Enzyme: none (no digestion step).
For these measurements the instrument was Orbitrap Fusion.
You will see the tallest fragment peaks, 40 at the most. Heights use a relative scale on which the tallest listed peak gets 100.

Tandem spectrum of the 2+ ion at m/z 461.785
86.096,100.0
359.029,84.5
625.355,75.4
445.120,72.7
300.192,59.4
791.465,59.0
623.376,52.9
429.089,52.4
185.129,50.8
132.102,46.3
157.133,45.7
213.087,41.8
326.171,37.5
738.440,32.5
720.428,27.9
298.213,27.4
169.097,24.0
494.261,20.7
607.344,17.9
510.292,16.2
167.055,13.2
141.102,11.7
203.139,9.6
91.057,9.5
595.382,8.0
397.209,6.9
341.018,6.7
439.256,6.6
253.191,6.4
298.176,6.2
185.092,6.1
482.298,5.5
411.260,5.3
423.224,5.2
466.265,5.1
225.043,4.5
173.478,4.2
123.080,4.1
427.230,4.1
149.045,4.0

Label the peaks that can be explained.
y1 +L at 132.10 | y2 +A at 203.14 | y3 +P at 300.19 | y6 +PDL at 625.36 | y7 +L at 738.44 | b2 +AL at 185.13 | b3 +L at 298.21 | b5 +PD at 510.29 | b6 +L at 623.38 | b7 +P at 720.43 | b8 +A at 791.47 | y6-H2O at 607.34 | a2 at 157.13 | a5 at 482.30 | a6 at 595.38 | int. PA-CO at 141.10 | int. PA at 169.10 | int. PD-CO at 185.09 | int. PD at 213.09 | int. LPD at 326.17 | int. DLPA at 397.21 | int. PDLP at 423.22 | int. LLPD at 439.26 | int. PDLPA at 494.26 | Imm-L/I at 86.10

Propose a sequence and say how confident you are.
ALLPDLPAL (0.99)

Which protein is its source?
Nitric oxide-associated protein 1 (NOA1, Q8NC60), residues 229 to 237.

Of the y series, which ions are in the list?
y1, y2, y3, y6 and y7.

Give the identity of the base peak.
m/z 86.096 represents Imm-L/I, namely the immonium ion of leucine or isoleucine.

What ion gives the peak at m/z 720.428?
The m/z 720.428 peak is b7, meaning the first 7 residues (ALLPDLP), charge 1+.